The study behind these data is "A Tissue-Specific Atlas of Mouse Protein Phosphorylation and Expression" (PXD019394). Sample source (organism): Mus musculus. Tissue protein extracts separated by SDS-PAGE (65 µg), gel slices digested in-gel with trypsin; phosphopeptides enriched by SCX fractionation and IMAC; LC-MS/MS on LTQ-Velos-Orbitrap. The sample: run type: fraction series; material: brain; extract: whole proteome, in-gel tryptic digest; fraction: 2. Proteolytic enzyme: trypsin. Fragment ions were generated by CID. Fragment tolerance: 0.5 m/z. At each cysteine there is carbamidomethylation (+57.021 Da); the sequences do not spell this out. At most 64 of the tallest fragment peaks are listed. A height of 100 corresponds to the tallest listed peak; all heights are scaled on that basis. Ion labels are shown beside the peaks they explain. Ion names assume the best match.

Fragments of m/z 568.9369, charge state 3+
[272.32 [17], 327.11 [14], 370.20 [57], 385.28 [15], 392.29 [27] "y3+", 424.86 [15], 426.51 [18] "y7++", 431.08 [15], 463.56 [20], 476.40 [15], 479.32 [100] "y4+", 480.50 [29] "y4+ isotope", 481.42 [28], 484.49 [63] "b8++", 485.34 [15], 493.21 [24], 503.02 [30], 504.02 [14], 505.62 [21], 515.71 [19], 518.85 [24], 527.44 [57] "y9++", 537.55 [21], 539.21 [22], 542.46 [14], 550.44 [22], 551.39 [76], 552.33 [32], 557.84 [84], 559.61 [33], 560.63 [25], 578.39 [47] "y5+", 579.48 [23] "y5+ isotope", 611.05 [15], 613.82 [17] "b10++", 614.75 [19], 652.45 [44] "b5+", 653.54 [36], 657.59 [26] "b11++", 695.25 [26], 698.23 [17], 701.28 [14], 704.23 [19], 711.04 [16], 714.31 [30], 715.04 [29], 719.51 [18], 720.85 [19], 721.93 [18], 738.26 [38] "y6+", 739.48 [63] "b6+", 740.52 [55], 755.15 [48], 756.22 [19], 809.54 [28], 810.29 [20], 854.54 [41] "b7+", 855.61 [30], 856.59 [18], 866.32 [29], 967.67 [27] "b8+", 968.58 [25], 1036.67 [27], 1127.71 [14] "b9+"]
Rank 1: FLDYLSDLCVSMNK (99%)
Chemical formula: C75H117N17O24S2 | Matched intensity: 34% | Bond coverage: 7 of 13 | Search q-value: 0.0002 | Protein's organism: Mus musculus | Measured neutral mass: 1703.789 Da